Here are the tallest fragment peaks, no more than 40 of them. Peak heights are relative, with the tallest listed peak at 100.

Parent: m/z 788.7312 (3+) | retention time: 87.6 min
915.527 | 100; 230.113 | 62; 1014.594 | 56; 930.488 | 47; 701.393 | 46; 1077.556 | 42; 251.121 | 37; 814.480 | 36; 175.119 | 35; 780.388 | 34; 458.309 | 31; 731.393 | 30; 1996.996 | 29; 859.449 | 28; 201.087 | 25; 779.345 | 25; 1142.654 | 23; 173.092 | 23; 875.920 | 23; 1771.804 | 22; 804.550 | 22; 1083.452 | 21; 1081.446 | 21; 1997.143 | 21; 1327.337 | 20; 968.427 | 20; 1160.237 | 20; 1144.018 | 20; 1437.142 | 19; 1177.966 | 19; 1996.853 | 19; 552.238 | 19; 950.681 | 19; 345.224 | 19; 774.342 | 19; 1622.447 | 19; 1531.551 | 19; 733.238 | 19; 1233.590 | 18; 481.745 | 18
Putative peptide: TQEGFQTAGNSTQVTLNEIAVR
ID confidence: 0.90
Could also be: none close
Mods: none; Explained intensity: 37%; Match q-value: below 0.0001; Protein match: Translation initiation factor eIF2B subunit alpha (CHLRE_16g687518v5, A0A2K3CW67); Residues: 18-39; Species: Chlamydomonas reinhardtii; Observed mass: 2363.172 Da
Fragment ions:
y1 +R	175.119
y3 +AV	345.224
y4 +I	458.309
y6 +NE	701.393
y7 +L	814.480
y8 +T	915.527
y9 +V	1014.594
y10 +Q	1142.654
b2 +TQ	230.113
b7-H2O	774.342

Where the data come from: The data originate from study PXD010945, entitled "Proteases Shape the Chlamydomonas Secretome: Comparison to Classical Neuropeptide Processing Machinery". The sample comes from Chlamydomonas reinhardtii. Experimental condition: material: soluble secretome of mating gametes; extract: SDS-PAGE gel slice, tryptic digest. enzyme=trypsin. The peptides were measured on Orbitrap Fusion.